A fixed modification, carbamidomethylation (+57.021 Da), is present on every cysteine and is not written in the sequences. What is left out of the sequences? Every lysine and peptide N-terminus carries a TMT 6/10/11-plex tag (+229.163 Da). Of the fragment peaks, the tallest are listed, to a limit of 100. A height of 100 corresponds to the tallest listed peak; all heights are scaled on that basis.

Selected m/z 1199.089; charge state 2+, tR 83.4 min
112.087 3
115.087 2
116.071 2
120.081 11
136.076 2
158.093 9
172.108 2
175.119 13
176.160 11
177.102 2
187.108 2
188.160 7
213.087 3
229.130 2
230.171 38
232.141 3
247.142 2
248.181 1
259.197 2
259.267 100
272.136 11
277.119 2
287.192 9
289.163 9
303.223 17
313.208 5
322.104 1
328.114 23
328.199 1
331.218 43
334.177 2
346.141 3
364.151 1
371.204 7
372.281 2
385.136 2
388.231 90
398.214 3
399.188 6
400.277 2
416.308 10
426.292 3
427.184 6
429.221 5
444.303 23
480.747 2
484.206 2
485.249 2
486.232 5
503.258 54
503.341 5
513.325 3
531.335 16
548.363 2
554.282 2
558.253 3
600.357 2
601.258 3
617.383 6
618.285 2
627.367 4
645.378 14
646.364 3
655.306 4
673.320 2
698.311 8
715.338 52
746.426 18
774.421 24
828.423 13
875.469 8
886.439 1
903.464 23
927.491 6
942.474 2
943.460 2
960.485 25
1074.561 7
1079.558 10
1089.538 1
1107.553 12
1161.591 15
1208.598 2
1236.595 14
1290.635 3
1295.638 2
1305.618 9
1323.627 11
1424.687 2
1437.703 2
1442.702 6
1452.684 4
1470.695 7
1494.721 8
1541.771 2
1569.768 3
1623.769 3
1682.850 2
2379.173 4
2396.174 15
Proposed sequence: TLSNEEGFESFVIPDDVGGR (very high, 99%)
Modifications: only the fixed ones
Molecular formula: C102[13C]4H162N25[15N]O37
Monoisotopic mass: 2396.1699 Da
Matched intensity: 78%
Bonds covered: 19 of 19
Source protein: Glucose-6-phosphate isomerase (pgi, P80860)
Species: Bacillus subtilis
Observed mass: 2396.163 Da
Residues whose order the peaks leave open: none
Labelled peaks:
m/z 112.087: R-NH3 immonium
m/z 120.081: F immonium
m/z 158.093: y1-NH3
m/z 175.119: y1
m/z 213.087: internal PD
m/z 230.171: tag ion
m/z 232.141: y2
m/z 247.142: internal FV
m/z 272.136: y3-NH3
m/z 277.119: internal FE
m/z 289.163: y3
m/z 303.223: a1
m/z 328.114: internal PDD
m/z 331.218: b1
m/z 334.177: internal SFV
m/z 346.141: internal FES-H2O
m/z 364.151: internal FES
m/z 371.204: y4-NH3
m/z 388.231: y4
m/z 416.308: a2
m/z 426.292: b2-H2O
m/z 427.184: internal PDDV
m/z 444.303: b2
m/z 484.206: internal PDDVG
m/z 485.249: y5-H2O
m/z 486.232: y5-NH3
m/z 503.258: y5
m/z 503.341: a3
m/z 513.325: b3-H2O
m/z 531.335: b3
m/z 601.258: y6-NH3
m/z 617.383: a4
m/z 618.285: y6
m/z 627.367: b4-H2O
m/z 645.378: b4
m/z 698.311: y7-NH3
m/z 715.338: y7
m/z 746.426: a5
m/z 774.421: b5
m/z 828.423: y8
m/z 875.469: a6
m/z 886.439: b6-NH3
m/z 903.464: b6
m/z 927.491: y9
m/z 942.474: b7-H2O
m/z 943.460: b7-NH3
m/z 960.485: b7
m/z 1074.561: y10
m/z 1079.558: a8
m/z 1089.538: b8-H2O
m/z 1107.553: b8
m/z 1161.591: y11
m/z 1208.598: a9
m/z 1236.595: b9
m/z 1290.635: y12
m/z 1295.638: a10
m/z 1305.618: b10-H2O
m/z 1323.627: b10
m/z 1437.703: y13
m/z 1442.702: a11
m/z 1452.684: b11-H2O
m/z 1470.695: b11
m/z 1494.721: y14
m/z 1541.771: a12
m/z 1569.768: b12
m/z 1623.769: y15
m/z 1682.850: b13

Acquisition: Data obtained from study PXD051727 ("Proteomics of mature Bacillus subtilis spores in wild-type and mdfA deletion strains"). Sample from Bacillus subtilis PY79. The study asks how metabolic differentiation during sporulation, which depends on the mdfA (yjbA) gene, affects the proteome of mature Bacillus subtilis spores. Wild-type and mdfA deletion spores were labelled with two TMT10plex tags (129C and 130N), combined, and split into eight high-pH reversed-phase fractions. Conditions of this sample: strain: PY79; material: mature spores; extract: high pH reversed-phase peptide fraction; fraction: 1. Protease: trypsin. MS instrument: Orbitrap Fusion.